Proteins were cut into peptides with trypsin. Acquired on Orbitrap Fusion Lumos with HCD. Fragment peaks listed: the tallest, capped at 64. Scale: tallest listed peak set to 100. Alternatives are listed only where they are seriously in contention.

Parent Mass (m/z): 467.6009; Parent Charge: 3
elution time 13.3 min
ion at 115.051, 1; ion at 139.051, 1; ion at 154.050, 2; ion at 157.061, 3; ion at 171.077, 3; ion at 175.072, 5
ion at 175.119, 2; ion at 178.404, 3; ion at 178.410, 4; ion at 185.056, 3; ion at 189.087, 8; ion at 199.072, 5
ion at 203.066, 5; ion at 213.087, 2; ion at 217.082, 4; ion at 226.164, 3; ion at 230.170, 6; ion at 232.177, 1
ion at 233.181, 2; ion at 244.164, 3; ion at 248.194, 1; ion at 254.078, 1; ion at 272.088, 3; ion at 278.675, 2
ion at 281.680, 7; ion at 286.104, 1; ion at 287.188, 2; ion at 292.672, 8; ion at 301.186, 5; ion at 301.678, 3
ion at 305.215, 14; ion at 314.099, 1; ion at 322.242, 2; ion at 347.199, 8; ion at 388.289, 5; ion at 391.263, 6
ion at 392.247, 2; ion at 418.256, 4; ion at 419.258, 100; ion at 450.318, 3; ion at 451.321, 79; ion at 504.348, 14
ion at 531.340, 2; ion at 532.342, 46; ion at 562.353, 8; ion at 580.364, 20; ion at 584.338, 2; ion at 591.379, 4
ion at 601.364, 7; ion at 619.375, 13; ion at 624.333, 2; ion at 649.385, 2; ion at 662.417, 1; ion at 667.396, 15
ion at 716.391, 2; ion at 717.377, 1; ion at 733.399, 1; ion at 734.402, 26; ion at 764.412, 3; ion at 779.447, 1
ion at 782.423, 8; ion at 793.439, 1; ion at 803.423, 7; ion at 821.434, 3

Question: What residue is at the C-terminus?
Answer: Lysine, written K.

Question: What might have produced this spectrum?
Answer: {"[+304.2071]-NLSDSEK[+304.2071]": "99%"}

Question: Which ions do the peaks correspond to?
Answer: 175.072 = SD-CO internal; 185.056 = SD-H2O internal; 189.087 = SE-CO internal; 199.072 = SE-H2O internal; 203.066 = SD internal; 217.082 = SE internal; 226.164 = y1++; 281.680 = y2-H2O++; 305.215 = cleaved tag; 391.263 = a1; 419.258 = b1; 451.321 = y1; 504.348 = a2; 532.342 = b2; 562.353 = y2-H2O; 580.364 = y2; 591.379 = a3; 601.364 = b3-H2O; 619.375 = b3; 649.385 = y3-H2O; 667.396 = y3; 716.391 = b4-H2O; 717.377 = b4-NH3; 734.402 = b4; 764.412 = y4-H2O; 782.423 = y4; 793.439 = a5; 803.423 = b5-H2O; 821.434 = b5

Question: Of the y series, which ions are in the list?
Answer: y1, y2, y3 and y4.